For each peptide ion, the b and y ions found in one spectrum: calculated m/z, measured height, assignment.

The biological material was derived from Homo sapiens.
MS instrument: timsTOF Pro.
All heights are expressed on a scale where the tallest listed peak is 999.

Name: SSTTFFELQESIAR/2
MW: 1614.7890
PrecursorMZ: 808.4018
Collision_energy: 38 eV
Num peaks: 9
524.235 565 b5
575.315 999 y5
703.373 898 y6
800.346 383 b7
816.457 444 y7
945.500 565 y8
1092.568 464 y9
1170.531 585 b10
1239.637 424 y10

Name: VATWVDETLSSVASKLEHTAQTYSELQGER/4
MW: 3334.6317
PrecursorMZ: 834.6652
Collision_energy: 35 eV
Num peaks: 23
272.160 515 b3
458.240 565 b4
489.242 136 y4
557.308 999 b5
602.326 292 y5
605.789 788 y10++
641.307 292 y11++
731.368 769 y6
760.360 571 y13++
787.907 670 b15++
818.400 136 y7
881.424 360 y15++
977.499 509 b18++
981.464 149 y8
988.987 341 y17++
1024.506 602 y18++
1082.511 267 y9
1127.571 316 b21++
1161.072 602 y21++
1210.570 304 y10
1217.614 422 y22++
1268.138 267 y23++
1618.789 403 y29++

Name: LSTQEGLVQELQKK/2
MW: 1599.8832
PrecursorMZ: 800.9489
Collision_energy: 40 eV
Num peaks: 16
275.208 695 y2
403.266 669 y3
430.230 565 b4
516.350 356 y4
559.272 791 b5
645.393 504 y5
729.378 999 b7
773.452 391 y6
828.446 330 b8
872.520 591 y7
956.505 669 b9
985.604 191 y8
1042.625 930 y9
1085.547 356 b10
1171.668 243 y10
1198.631 426 b11

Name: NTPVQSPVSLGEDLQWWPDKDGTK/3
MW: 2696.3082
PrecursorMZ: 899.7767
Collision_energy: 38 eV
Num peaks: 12
548.304 683 y5
627.310 191 b6
630.804 999 y10++
687.346 375 y11++
760.384 602 y7
894.434 683 y15++
946.463 404 y8
1036.010 294 y18++
1079.526 610 y19++
1132.542 198 y9
1143.556 845 y20++
1241.616 903 y22++

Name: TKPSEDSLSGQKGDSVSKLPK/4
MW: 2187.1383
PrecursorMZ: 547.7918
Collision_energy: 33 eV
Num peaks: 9
543.277 349 b5
572.377 650 y5
658.304 412 b6
665.870 674 y13++
745.336 357 b7
852.408 428 b17++
858.420 999 b8
930.525 373 y9
1058.620 380 y10

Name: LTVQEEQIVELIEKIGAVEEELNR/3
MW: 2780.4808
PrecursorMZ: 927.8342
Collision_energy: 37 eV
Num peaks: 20
442.266 357 b4
531.289 742 y4
571.309 364 b5
693.865 720 y12++
700.351 514 b6
750.407 450 y13++
789.374 285 y6
828.410 542 b7
888.442 385 y7
912.012 157 b16++
947.530 999 b17++
959.479 507 y8
997.064 913 b18++
1016.501 871 y9
1041.576 778 y18++
1061.586 471 b19++
1106.097 321 y19++
1170.618 699 y20++
1234.648 628 y21++
1284.182 171 y22++

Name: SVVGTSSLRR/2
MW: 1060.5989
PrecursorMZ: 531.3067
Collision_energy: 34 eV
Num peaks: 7
444.304 999 y3
531.336 774 y4
618.368 459 y5
719.416 942 y6
776.437 660 y7
875.506 669 y8
887.495 370 b9

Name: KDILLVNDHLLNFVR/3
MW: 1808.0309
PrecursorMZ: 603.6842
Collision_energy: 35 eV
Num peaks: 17
244.129 637 b2
449.767 601 y7++
456.263 999 b8++
535.299 492 y4
564.301 963 y9++
613.836 463 y10++
648.383 456 y5
670.378 434 y11++
682.450 818 b6
761.467 521 y6
783.462 536 y13++
840.975 760 y14++
898.526 550 y7
911.520 579 b8
1127.596 348 y9
1226.664 268 y10
1339.748 376 y11

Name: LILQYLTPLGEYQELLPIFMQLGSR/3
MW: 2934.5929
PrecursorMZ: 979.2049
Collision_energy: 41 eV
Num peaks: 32
262.151 57 y2
319.172 97 y3
340.259 87 b3
432.257 117 y4
468.318 142 b4
524.784 426 y9++
560.315 221 y5
581.326 136 y10++
631.381 256 b5
637.868 91 y11++
691.356 116 y6
702.389 95 y12++
744.465 358 b6
766.419 87 y13++
838.424 313 y7
845.513 388 b7
951.508 98 y8
997.524 112 y17++
1046.051 126 y18++
1048.561 999 y9
1055.650 48 b9
1096.575 70 y19++
1112.671 48 b10
1153.117 61 y20++
1161.645 148 y10
1234.648 45 y21++
1241.714 65 b11
1274.729 74 y11
1403.771 78 y12
1404.777 44 b12
1532.836 53 b13
1661.879 19 b14